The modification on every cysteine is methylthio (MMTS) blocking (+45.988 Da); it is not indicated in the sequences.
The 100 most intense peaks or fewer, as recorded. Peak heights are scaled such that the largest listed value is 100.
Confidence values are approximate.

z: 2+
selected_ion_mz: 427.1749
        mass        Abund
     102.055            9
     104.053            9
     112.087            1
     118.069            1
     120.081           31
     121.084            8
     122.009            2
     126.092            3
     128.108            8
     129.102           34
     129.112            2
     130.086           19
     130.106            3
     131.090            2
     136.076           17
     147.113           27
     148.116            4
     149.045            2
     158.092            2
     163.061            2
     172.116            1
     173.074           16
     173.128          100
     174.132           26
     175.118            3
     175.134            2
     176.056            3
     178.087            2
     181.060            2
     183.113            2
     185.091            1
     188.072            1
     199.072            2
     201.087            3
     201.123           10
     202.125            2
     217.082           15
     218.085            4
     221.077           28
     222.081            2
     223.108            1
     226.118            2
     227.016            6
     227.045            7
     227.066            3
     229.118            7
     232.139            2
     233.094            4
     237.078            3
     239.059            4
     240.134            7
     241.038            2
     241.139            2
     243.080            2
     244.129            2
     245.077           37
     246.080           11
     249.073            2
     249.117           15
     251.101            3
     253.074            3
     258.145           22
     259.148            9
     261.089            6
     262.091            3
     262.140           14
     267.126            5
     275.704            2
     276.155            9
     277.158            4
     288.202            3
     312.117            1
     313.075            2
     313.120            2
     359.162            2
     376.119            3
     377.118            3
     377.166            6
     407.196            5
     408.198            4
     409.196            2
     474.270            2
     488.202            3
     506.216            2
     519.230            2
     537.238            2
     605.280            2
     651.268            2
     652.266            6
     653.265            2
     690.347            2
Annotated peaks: 147.113 [y1 +K], 262.140 [y2 +D], 377.166 [y3 +D], 605.280 [y5 +VE], 249.073 [b2 +CV], 129.102 [y1-H2O], 130.086 [y1-NH3], 244.129 [y2-H2O], 488.202 [y4-H2O], 122.009 [a1], 221.077 [a2], 102.055 [imm E], 130.106 [y1-H2O isotope], 131.090 [y1-NH3 isotope], 148.116 [y1 isotope], 222.081 [a2 isotope]
Possible sequences:
- CVVEDDK 98%
Modifications: only the fixed ones; Elemental formula: C33H56N8O14S2; Monoisotopic mass: 852.3357 Da; Mass error: -0.6 ppm; Explained intensity: 24%; Bond coverage: 4 of 6; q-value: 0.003; Observed mass: 852.335 Da; Stretches of unproven order: C1-V2, V3-E4

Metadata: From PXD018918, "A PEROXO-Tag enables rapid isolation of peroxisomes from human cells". Material from Homo sapiens was analysed. The study introduces a peroxisome-targeted 3XHA epitope tag (PEROXO-Tag) and an anti-HA immunoprecipitation workflow for rapid isolation of peroxisomes from HEK293T cells, characterised by proteomics. Sample conditions: strain: HEK293T; material: whole-cell lysate; extract: none (whole-cell digest); pool: Control-PEROXO and HA-PEROXO cells combined, high pH fractionated. Digestion: trypsin. Run on Q Exactive HF-X.